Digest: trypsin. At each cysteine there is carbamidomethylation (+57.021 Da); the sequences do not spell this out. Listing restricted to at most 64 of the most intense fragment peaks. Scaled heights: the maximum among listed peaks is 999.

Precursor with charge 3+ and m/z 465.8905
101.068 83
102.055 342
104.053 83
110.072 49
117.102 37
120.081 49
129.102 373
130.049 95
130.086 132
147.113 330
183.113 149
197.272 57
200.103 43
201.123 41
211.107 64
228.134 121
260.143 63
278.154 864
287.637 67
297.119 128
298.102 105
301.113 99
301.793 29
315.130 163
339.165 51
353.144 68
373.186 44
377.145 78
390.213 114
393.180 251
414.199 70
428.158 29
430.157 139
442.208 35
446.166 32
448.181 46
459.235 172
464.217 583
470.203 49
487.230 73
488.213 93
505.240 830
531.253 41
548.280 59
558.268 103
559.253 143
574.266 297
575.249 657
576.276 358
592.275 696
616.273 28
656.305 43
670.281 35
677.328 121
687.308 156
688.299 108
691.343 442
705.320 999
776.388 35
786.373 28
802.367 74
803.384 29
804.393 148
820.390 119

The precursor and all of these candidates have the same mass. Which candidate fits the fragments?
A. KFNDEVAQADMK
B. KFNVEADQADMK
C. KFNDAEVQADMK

C.

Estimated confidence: 99%
Identified fragments: 102.055 is immonium E | 104.053 is immonium M | 120.081 is immonium F | 129.102 is y1-H2O+ | 130.086 is y1-NH3+ | 147.113 is y1+ | 200.103 is int QA | 228.134 is int VQ | 260.143 is y2-H2O+ | 278.154 is y2+ | 287.637 is y5-H2O++ | 301.113 is int NDA | 315.130 is int QAD | 373.186 is b3-NH3+ | 377.145 is int FND | 390.213 is b3+ | 393.180 is y3+ | 414.199 is int VQAD | 430.157 is int NDAE | 448.181 is int FNDA | 464.217 is y4+ | 487.230 is b4-H2O+ | 488.213 is b4-NH3+ | 505.240 is b4+ | 548.280 is a5+ | 558.268 is b5-H2O+ | 559.253 is b5-NH3+ | 574.266 is y5-H2O+ | 575.249 is y5-NH3+ | 576.276 is b5+ | 592.275 is y5+ | 616.273 is b11-H2O++ | 677.328 is a6+ | 687.308 is b6-H2O+ | 688.299 is b6-NH3+ | 691.343 is y6+ | 705.320 is b6+ | 776.388 is a7+ | 786.373 is b7-H2O+ | 804.393 is b7+ | 820.390 is y7+